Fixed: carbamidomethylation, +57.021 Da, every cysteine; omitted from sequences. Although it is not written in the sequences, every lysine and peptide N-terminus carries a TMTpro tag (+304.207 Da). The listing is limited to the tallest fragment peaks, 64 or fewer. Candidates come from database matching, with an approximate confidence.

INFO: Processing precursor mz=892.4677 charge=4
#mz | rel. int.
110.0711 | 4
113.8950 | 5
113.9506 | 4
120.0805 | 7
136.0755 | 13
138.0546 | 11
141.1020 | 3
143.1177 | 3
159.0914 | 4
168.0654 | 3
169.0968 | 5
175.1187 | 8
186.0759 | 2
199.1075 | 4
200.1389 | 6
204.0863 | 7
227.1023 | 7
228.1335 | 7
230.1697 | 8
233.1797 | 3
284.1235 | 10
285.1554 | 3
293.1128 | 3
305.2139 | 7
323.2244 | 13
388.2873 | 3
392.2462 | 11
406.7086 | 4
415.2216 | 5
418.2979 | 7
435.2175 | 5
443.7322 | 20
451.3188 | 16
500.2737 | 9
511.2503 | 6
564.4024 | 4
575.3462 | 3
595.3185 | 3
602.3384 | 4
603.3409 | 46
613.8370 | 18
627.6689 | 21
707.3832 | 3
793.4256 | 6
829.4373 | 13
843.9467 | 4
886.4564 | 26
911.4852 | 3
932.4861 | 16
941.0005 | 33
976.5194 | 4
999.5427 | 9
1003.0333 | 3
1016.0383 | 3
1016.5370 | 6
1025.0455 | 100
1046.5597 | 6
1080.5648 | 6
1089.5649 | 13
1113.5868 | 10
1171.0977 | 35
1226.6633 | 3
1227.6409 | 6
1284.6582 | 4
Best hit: SPNPEGINIYEPAPPTGPTQRPLETLGNFR, probability 99%
Modifications: only the fixed ones
Calculated monoisotopic mass: 3565.8490 Da
Explained intensity: 74%
Backbone bonds with an ion: 17 of 29
Organism: Homo sapiens
Neutral mass: 3565.842 Da
Fragment matches: y1 +R (175.1187), y6 (707.3832), y9 +PLE (1046.5597), y14^2+ (793.4256), y15^2+ +T (843.9467), y16^3+ +P (595.3185), y17^2+ +P (941.0005), y17^3+ (627.6689), y18^2+ +A (976.5194), y19^2+ +P (1025.0455), y20^2+ +E (1089.5649), y21^2+ +Y (1171.0977), y22^2+ +I (1227.6409), y23^2+ +N (1284.6582), b1 +S (392.2462), b3 +PN (603.3409), b5 +PE (829.4373), b6 +G (886.4564), b7 +I (999.5427), b8 +N (1113.5868), b9 +I (1226.6633), y8-NH3 (932.4861), y19-H2O^2+ (1016.0383), y19-NH3^2+ (1016.5370), y20-H2O^2+ (1080.5648), a3 (575.3462), int. PA-CO (141.1020), int. PA (169.0968), int. PT (199.1075), int. IN-CO (200.1389), int. PE (227.1023), int. IN (228.1335), int. PEG (284.1235), int. GIN (285.1554), int. YE (293.1128), int. PEGIN (511.2503), immonium F (120.0805), immonium Y (136.0755), intact tag (305.2139)

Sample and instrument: The sample was prepared from Homo sapiens. Cleavage enzyme: trypsin. Instrument: Orbitrap Exploris 480, HCD.